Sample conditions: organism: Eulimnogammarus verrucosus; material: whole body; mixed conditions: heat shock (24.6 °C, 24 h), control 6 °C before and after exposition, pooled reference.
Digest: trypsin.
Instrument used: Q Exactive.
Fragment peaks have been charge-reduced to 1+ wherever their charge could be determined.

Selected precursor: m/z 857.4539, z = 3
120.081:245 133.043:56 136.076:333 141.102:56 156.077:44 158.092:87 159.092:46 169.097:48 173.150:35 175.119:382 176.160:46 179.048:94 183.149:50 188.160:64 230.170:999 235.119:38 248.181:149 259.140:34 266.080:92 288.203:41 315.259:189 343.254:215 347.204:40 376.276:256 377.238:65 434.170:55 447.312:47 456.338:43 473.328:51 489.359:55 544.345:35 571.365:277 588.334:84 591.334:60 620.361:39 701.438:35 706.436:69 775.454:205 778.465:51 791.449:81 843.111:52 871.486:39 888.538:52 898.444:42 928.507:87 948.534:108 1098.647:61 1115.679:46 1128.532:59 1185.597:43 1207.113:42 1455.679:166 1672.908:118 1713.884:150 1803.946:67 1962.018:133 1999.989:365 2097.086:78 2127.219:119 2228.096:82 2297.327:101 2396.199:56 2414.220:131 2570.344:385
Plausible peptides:
  [TMT6plex]-ILDFGLARPTETEMTGYVATR	0.99
Modified residues: a TMT 6/10/11-plex tag on the N-terminus
Mass error: -0.6 ppm
Intensity explained: 62%
Bond coverage: 12 of 20
Order not shown by the fragments: F4-G5, A7-R8, P9-E11, T12-E13, T15-G16, Y17-V18, A19-T20
Labelled peaks:
175.119	y(1)+
347.204	y(3)+
898.444	y(8)+
1128.532	y(10)+
1455.679	y(13)+
1999.989	y(18)+
2228.096	y(20)+
343.254	b(1)+
456.338	b(2)+
571.365	b(3)+
775.454	b(5)+
888.538	b(6)+
1115.679	b(8)+
1672.908	b(13)+
1803.946	b(14)+
1962.018	b(16)+
158.092	y(1)-NH3+
259.140	y(2)-NH3+
1098.647	b(8)-NH3+
315.259	a(1)+
2570.344	precursor+
120.081	immonium F
136.076	immonium Y
230.170	intact tag